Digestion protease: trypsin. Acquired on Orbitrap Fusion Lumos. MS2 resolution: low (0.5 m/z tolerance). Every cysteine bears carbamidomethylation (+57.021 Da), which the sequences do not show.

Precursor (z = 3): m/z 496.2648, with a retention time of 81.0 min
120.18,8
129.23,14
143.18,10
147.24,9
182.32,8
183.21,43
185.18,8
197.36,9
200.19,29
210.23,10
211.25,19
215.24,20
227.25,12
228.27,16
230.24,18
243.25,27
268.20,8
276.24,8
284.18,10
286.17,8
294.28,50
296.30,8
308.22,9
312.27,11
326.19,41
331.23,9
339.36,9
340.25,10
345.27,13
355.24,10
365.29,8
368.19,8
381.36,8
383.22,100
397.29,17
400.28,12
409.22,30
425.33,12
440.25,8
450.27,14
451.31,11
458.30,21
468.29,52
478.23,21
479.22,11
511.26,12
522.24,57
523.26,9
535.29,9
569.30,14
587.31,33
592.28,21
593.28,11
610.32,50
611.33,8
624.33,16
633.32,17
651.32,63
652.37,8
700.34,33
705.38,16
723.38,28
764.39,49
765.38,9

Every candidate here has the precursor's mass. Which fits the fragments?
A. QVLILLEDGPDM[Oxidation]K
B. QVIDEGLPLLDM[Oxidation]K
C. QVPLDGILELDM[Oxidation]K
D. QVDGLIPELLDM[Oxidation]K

Choose C, QVPLDGILELDM[Oxidation]K. A count of matched b and y ions gives 5 for A, 6 for B, 10 for C and 8 for D.

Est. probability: 0.99
Fragment annotation: y5 = 651.32; y4 = 522.24; y2 = 294.28; b6 = 610.32; y6 = 764.39; y5++ = 326.19; y3 = 409.22; a2 = 200.19; b7 = 723.38; b6-H2O = 592.28; y5-H2O = 633.32; b7-H2O = 705.38; b6-H2O isotope = 593.28; b5-H2O = 535.29; y4 isotope = 523.26; b3-NH3 = 308.22; y6 isotope = 765.38; y1 = 147.24; y5 isotope = 652.37; b6 isotope = 611.33